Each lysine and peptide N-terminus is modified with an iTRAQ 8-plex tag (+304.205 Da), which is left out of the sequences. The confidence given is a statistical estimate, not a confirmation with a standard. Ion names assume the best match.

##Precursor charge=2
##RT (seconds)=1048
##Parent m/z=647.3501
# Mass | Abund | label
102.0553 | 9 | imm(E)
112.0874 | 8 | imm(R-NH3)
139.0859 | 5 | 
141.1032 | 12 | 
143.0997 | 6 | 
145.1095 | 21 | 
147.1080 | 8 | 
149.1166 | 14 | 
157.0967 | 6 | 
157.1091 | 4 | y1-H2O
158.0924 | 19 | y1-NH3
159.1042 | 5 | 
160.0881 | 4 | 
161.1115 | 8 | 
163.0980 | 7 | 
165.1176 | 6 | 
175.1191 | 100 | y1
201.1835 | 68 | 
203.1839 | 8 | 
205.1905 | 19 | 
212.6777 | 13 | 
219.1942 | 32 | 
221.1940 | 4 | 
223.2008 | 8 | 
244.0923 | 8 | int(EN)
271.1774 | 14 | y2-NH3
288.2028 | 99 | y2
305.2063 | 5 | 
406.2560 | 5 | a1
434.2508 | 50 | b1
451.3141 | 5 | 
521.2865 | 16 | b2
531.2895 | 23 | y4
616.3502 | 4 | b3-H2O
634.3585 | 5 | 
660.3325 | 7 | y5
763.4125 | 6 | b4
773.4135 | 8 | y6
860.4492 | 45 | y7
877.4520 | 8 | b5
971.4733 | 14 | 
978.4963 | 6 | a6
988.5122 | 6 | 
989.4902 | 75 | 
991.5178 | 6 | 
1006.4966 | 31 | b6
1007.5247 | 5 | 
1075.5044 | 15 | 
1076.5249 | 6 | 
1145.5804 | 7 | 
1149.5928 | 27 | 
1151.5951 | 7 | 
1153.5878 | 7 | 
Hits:
- ESIENEIR (99%)
PTMs: only the fixed ones | Explained intensity: 51% | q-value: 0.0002 | Source protein: Transitional endoplasmic reticulum ATPase (A0A3Q1EVW8) | Organism: Acanthochromis polyacanthus | Observed mass: 1292.686 Da | Residues whose order the peaks leave open: none

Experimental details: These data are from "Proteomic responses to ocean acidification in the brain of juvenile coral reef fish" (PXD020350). The biological material was derived from Acanthochromis polyacanthus. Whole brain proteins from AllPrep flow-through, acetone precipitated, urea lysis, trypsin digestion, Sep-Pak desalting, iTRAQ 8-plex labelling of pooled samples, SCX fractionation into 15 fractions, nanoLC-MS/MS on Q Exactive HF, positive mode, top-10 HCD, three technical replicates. Sample conditions: material: whole brain; time: juvenile, 5 weeks old; extract: protein, tryptic peptides, SCX fractionated; mixed channels: control and elevated CO2 (short-term, long-term, inter-generational) for sensitive and tolerant parental phenotypes. Protease: trypsin. Data were collected on Q Exactive HF.